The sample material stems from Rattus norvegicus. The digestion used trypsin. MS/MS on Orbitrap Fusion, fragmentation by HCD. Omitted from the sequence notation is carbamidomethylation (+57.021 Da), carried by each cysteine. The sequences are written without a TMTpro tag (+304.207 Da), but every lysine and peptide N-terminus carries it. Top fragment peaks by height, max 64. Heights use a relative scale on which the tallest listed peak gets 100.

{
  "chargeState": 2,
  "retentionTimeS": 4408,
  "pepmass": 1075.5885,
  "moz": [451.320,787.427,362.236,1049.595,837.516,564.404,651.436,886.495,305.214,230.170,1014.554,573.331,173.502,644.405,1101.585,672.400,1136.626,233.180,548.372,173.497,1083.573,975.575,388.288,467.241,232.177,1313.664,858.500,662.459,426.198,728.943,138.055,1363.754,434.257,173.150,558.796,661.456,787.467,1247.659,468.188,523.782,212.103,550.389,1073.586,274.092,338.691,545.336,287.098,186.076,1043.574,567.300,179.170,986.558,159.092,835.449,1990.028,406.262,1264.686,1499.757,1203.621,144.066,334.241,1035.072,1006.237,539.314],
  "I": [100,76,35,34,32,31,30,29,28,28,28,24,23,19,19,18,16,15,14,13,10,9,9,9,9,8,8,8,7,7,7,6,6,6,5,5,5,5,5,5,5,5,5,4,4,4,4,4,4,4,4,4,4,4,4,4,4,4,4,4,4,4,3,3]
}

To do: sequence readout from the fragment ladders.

Converting the precursor at m/z 1075.5885 (2+) to neutral mass gives 2149.162 Da.

Starting from water plus a proton (19.018), the y series reads from the C-terminus:
y1 451.320: +432.302 = K(+304.21)
y2 564.404: +113.084 = L/I
y3 651.436: +87.032 = S
y4 837.516: +186.080 = W
y6 1049.595: +212.079 = tentatively D + P, order unknown
y7 1136.626: +87.031 = S
y8 1264.686: +128.060 = Q
y9 1363.754: +99.068 = V
Last y -> MH+ (whole peptide): 786.42 = a gap of unknown composition

b series, read from the N-terminus, starting from a proton (1.007):
b1 362.236: +361.229 = G with the terminal +304.21
b3 573.331: +211.095 = tentatively N + P, order unknown
b4 672.400: +99.069 = V
b5 787.427: +115.027 = D
b6 886.495: +99.068 = V
b7 1014.554: +128.059 = Q
b8 1101.585: +87.031 = S
b10 1313.664: +212.079 = tentatively D + P, order unknown
b11 1499.757: +186.093 = W
Gap between the last b ion and the whole peptide (MH+, less water): 632.40 = a gap of unknown composition

These singly charged ions give only part of the sequence: G<gap 211.095>VDVQS<gap 212.079>WSLK. Read L as L or I.

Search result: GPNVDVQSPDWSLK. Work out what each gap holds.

211.095 Da is PN, whose residues add up to 211.096.
212.079 Da is PD, whose residues add up to 212.080.
Its calculated mass is 2149.166 Da, and the precursor gives 2149.162.

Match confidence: 99%
Assignments:
159.092: imm W
212.103: int PN
305.214: intact tag
334.241: a1
362.236: b1
426.198: int PNVD
451.320: y1
545.336: a3
564.404: y2
573.331: b3
644.405: a4
651.436: y3
672.400: b4
787.427: b5
837.516: y4
858.500: a6
886.495: b6
986.558: a7
1014.554: b7
1049.595: y6
1073.586: a8
1083.573: b8-H2O
1101.585: b8
1136.626: y7
1247.659: y8-NH3
1264.686: y8
1313.664: b10
1363.754: y9
1499.757: b11